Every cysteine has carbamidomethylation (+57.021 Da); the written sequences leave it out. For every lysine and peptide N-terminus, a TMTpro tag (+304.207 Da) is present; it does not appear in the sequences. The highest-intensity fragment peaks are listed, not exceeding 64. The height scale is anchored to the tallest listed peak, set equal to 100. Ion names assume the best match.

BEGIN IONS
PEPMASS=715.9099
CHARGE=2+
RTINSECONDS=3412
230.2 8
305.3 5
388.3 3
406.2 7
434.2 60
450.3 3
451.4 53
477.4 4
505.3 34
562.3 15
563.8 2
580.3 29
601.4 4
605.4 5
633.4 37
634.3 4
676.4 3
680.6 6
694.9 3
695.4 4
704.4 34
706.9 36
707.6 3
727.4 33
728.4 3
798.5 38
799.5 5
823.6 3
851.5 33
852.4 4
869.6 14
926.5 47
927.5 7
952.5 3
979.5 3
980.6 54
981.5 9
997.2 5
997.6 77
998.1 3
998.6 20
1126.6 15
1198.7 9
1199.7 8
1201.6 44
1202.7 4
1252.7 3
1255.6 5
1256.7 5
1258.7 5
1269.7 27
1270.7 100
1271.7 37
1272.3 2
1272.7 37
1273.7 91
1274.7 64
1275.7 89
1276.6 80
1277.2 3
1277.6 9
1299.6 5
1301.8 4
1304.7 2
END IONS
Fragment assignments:
ion	m/z
y1 +K	451.4
y2 +E	580.3
y3 +F	727.4
y4 +A	798.5
y5 +A	869.6
y6 +G	926.5
y7 +A	997.6
b1 +E	434.2
b2 +A	505.3
b3 +G	562.3
b4 +A	633.4
b5 +A	704.4
b6 +F	851.5
b7 +E	980.6
y7-H2O	979.5
a1	406.2
a2	477.4
a4	605.4
a5	676.4
a6	823.6
a7	952.5
parent-H2O++	706.9
b4 M+1	634.3
y3 M+1	728.4
y4 M+1	799.5
b6 M+1	852.4
y6 M+1	927.5
b7 M+1	981.5
Best match: EAGAAFEK, confident, 99%
Chemical formula: C52[13C]14H105N11[15N]4O19
Calculated mass: 1429.8062 Da
Error: -0.7 ppm
Share of listed intensity explained: 48%
Backbone bonds with an ion: 7 of 7
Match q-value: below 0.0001
Protein match: Sugar ABC transporter, sugar-binding protein (KY5_1999c, A0A291Q6B2)
Residues: 59-66
Species: Streptomyces formicae
Neutral mass: 1429.805 Da
Order taken from the database: none

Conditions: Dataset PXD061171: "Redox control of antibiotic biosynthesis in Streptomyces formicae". Source species: Streptomyces formicae. The sample was digested using trypsin. Peptides were fragmented with CID and the spectra were recorded on Orbitrap Eclipse. Fragment masses are of low resolution, good to about 0.5 m/z.